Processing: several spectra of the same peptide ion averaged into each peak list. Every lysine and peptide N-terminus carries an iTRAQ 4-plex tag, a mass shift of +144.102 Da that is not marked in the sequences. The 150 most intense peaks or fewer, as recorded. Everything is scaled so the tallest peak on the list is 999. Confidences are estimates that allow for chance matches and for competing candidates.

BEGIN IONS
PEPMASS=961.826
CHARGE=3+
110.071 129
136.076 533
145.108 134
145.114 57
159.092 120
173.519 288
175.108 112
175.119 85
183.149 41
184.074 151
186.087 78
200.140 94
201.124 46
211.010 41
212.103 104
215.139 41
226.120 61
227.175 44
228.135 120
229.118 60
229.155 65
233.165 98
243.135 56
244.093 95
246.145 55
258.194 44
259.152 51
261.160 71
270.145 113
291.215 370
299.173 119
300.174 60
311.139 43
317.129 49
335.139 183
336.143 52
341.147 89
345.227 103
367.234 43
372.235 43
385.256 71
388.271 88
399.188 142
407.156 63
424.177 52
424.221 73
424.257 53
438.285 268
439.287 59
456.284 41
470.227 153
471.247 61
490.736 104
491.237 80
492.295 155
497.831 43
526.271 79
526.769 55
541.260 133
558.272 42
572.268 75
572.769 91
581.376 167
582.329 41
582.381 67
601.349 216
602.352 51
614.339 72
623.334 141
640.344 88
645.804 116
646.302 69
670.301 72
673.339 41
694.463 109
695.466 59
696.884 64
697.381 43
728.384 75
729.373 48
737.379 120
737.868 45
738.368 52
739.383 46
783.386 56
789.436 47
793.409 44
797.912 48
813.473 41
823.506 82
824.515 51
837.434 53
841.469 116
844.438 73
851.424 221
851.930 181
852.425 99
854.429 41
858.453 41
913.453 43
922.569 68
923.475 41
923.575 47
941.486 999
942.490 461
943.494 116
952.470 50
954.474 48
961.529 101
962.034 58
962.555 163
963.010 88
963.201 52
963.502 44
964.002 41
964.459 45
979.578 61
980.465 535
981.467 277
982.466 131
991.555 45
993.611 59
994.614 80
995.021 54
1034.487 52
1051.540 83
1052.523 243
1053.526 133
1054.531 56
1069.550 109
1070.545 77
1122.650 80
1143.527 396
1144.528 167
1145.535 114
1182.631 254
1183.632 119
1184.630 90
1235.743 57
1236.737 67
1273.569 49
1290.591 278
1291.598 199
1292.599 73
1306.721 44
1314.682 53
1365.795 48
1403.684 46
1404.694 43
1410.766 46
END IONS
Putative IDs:
- SIFMNNEYFIANIIQPNEYFK 99%
Modifications: only the fixed ones; Calculated monoisotopic mass: 2882.4557 Da; Intensity explained: 57%
Peak annotations: y1 = 291.215, y2 = 438.285, y3 = 601.349, y5 = 844.438, y6 = 941.486, y6^2 = 471.247, y7 = 1069.550, y8 = 1182.631, b2 = 345.227, b3 = 492.295, b4 = 623.334, b5 = 737.379, b6 = 851.424, b7 = 980.465, b8 = 1143.527, b9 = 1290.591, b10 = 1403.684, y6-H2O = 923.475, y7-H2O = 1051.540, y7-NH3 = 1052.523, y7-H2O^2 = 526.271, b9-NH3 = 1273.569, a7 = 952.470, int AN = 186.087, int NI-CO = 200.140, int PN = 212.103, int QP = 226.120, int II = 227.175, int NI = 228.135, int IF-CO = 233.165, int NE = 244.093, int IF = 261.160, int IAN = 299.173, int YF = 311.139, int PNE = 341.147, int NEY = 407.156, int YFI = 424.221, immonium Y = 136.076, tag ion = 145.108, y2 isotope = 439.287, y7-H2O^2 isotope = 526.769, y3 isotope = 602.352, b6 isotope = 852.425, y6 isotope = 942.490, y6 2nd isotope = 943.494, b7 isotope = 981.467, b7 2nd isotope = 982.466, y7-NH3 isotope = 1053.526, y7-NH3 2nd isotope = 1054.531, y7 isotope = 1070.545, b8 isotope = 1144.528, b8 2nd isotope = 1145.535, y8 isotope = 1183.632, y8 2nd isotope = 1184.630, b9 isotope = 1291.598, b9 2nd isotope = 1292.599, b10 isotope = 1404.694

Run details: Sample source (organism): Plasmodium falciparum. Fragmentation | HCD.